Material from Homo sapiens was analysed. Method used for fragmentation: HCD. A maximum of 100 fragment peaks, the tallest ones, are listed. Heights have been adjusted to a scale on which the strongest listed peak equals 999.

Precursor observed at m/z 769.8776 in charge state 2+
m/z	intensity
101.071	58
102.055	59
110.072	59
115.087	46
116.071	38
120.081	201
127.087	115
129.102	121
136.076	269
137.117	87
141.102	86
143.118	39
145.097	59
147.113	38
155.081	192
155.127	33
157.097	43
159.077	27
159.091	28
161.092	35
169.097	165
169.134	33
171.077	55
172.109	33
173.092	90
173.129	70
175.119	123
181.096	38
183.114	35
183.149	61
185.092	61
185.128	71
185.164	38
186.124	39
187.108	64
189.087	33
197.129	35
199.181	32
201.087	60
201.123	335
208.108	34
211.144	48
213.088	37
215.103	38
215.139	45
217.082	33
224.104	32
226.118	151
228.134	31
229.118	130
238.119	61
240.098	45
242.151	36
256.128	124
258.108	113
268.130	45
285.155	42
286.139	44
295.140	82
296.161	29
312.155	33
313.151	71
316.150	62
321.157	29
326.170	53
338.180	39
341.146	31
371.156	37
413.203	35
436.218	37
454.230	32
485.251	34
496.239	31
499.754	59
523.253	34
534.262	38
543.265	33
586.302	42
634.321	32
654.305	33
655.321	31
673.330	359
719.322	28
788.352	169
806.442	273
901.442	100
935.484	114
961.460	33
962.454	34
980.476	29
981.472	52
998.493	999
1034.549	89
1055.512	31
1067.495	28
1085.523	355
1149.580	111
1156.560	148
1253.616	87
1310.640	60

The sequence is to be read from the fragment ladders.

The neutral mass calculated from the precursor m/z 769.8776 and charge 2+ is 1537.741 Da.

Stepping through the y ions from the C-terminus, beginning from water plus a proton (19.018):
y1 175.119: +156.101 = R
y2 338.180: +163.061 = Y
y3 485.251: +147.071 = F
y4 586.302: +101.051 = T
y5 673.330: +87.028 = S
y6 788.352: +115.022 = D
y7 901.442: +113.090 = L/I
y8 998.493: +97.051 = P
y9 1085.523: +87.030 = S
y10 1156.560: +71.037 = A
y11 1253.616: +97.056 = P
y12 1310.640: +57.024 = G
From the last y ion up to MH+: 228.11 = a gap that may be D + L/I, or E + V, or M + P (this step gives no order)

Start at 1.007 (a proton) and follow the b series from the N-terminus:
b2 229.118: +228.111 = a gap that may be D + L/I, or E + V, or M + P (this step gives no order)
b3 286.139: +57.021 = G
b5 454.230: +168.091 = a gap that may be A + P (this step gives no order)

From these steps alone: {228.111}GPASPLDSTFYR. Any L could be I.

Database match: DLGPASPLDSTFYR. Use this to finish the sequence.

DL weighs 228.111, for the gap of 228.111.
The whole peptide comes to 1537.741 Da, against 1537.741 measured.

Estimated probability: 0.99
Fragment matches: {"imm. F": 120.081, "int. GP-CO": 127.087, "imm. Y": 136.076, "int. PA-CO": 141.102, "int. GP": 155.081, "int. SP-CO": 157.097, "int. AS": 159.077, "int. ST-CO": 161.092, "int. PA": 169.097, "int. ST-H2O": 171.077, "y1": 175.119, "int. PL-CO": 183.149, "int. SP": 185.092, "int. ST": 189.087, "a2": 201.123, "int. PL": 211.144, "int. GPA": 226.118, "b2": 229.118, "int. PAS-H2O": 238.119, "int. PAS": 256.128, "b3-H2O": 268.130, "b3": 286.139, "int. GPAS": 313.151, "int. LDS": 316.150, "y2-NH3": 321.157, "int. PLD": 326.170, "y2": 338.180, "int. SPLD": 413.203, "b5-H2O": 436.218, "b5": 454.230, "y3": 485.251, "y8 2+": 499.754, "b6-H2O": 523.253, "y9-H2O 2+": 534.262, "y9 2+": 543.265, "y4": 586.302, "y5-H2O": 655.321, "y5": 673.330, "y6": 788.352, "y7": 901.442, "y8-H2O": 980.476, "y8-NH3": 981.472, "y8": 998.493, "y9": 1085.523, "y10": 1156.560, "y11": 1253.616, "y12": 1310.640}